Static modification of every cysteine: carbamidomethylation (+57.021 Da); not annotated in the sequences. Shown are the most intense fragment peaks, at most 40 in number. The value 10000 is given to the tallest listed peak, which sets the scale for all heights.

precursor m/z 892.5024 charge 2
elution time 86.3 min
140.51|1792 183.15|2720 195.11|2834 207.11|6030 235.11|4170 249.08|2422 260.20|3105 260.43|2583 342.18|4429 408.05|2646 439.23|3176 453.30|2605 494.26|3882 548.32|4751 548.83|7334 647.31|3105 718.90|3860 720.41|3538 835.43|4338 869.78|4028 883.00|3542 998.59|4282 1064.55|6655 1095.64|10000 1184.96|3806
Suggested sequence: SFLPPFPPLADQTIIK
Assignment confidence: probable, 90%
Elemental formula: C87H134N18O22
Monoisotopic mass: 1782.9920 Da
Precursor error: -1.0 ppm
Bonds covered: 5 of 15
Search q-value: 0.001
Source protein: Protein MKT1 (MMYC01_203177, A0A175W2R9)
Residues: 229-244
Termini: one end was not made by the enzyme
Interpreted peaks: 1095.64 y10; 207.11 a2; 548.32 y10^2; 342.18 internal PPF; 998.59 y9; 235.11 b2; 494.26 internal PPLAD; 718.90 y13^2; 439.23 internal PPFP; 260.20 y2

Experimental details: The sample analysed here came from Madurella mycetomatis. The sample: strain: MM55; material: mycelia; treatment: iron limitation; time: 7 days; medium: iron-deplete yeast nitrogen base with glucose and glutamine, pH 6.5; extract: SDS lysate, FASP tryptic digest. The protease used was trypsin. Spectra were acquired by HCD fragmentation; the instrument was Q Exactive.